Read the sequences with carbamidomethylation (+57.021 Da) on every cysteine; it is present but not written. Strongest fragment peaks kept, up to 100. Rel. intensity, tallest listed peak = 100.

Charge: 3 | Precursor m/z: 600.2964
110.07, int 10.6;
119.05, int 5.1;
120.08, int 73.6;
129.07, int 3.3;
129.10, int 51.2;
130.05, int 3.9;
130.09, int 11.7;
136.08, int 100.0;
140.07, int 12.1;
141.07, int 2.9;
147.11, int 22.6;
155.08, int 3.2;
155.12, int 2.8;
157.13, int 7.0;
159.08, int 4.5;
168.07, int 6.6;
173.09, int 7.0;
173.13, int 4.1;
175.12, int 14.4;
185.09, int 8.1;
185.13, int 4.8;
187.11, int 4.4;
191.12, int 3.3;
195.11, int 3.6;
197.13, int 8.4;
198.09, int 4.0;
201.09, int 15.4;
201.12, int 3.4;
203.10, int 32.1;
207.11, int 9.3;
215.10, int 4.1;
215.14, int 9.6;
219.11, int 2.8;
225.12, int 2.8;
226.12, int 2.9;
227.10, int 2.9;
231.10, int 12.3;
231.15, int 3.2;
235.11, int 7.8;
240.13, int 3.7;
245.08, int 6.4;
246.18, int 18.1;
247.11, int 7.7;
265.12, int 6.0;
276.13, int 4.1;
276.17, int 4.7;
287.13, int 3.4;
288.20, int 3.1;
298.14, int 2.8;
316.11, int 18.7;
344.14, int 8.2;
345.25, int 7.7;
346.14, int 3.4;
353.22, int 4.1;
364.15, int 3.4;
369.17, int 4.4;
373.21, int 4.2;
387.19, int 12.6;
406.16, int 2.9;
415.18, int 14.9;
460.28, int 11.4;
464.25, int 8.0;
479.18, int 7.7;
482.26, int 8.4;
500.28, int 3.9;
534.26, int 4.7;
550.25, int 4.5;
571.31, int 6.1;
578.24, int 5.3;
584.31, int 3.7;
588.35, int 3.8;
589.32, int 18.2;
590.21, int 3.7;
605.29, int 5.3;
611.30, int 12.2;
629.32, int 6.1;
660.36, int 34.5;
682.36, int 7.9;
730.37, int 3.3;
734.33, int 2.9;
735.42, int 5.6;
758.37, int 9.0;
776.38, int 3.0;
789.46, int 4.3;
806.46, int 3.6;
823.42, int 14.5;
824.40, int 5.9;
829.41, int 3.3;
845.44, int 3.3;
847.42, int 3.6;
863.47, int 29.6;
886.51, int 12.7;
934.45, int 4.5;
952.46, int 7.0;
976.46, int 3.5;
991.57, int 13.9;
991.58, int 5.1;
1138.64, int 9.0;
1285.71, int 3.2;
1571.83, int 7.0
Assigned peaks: 120.08 is immonium F, 129.10 is y1-H2O, 130.09 is y1-NH3, 136.08 is immonium Y, 147.11 is y1, 173.09 is internal AE-CO, 173.13 is y3²⁺, 187.11 is internal DV-CO, 191.12 is internal FA-CO, 201.09 is internal AE, 207.11 is internal YA-CO, 215.10 is internal DV, 215.14 is a2, 219.11 is internal FA, 225.12 is b2-H2O, 235.11 is internal YA, 245.08 is internal ED, 246.18 is y2, 316.11 is internal AED, 344.14 is internal EDV, 345.25 is y3, 346.14 is internal AEY-H2O, 353.22 is b3-H2O, 364.15 is internal AEY, 387.19 is internal KEE, 406.16 is internal EEF, 415.18 is internal AEDV, 460.28 is y4, 479.18 is internal YAED, 482.26 is b4-H2O, 534.26 is internal KEEF, 571.31 is y5-H2O, 589.32 is y5, 611.30 is b5-H2O, 629.32 is b5, 660.36 is y6, 758.37 is b6-H2O, 776.38 is b6, 823.42 is y7, 829.41 is b7-H2O, 847.42 is b7, 934.45 is y8-H2O, 952.46 is y8, 976.46 is b8
Best match: ELKEEFAEYAEDVVK (high, 99%)
PTMs: none
Precursor error: +0.1 ppm
Intensity explained: 62%
Cleavages seen: 10 of 14
From protein: Importin-5 (LOC118262844, A0A2H1V8C6)
Position in protein: 701-715
Protein's organism: Spodoptera frugiperda
Precursor neutral mass: 1797.867 Da

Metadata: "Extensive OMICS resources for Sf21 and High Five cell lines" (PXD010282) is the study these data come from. The study covers Spodoptera frugiperda and Trichoplusia ni. Experimental condition: strain: Sf21; material: cells; extract: tryptic peptides, high pH reversed-phase prefractionated; method: MaxQuant Andromeda peak list, HCD FTMS. Enzymatic digestion was performed using trypsin. Multiply charged fragments may be listed at their singly charged m/z, since the data were charge-deconvoluted.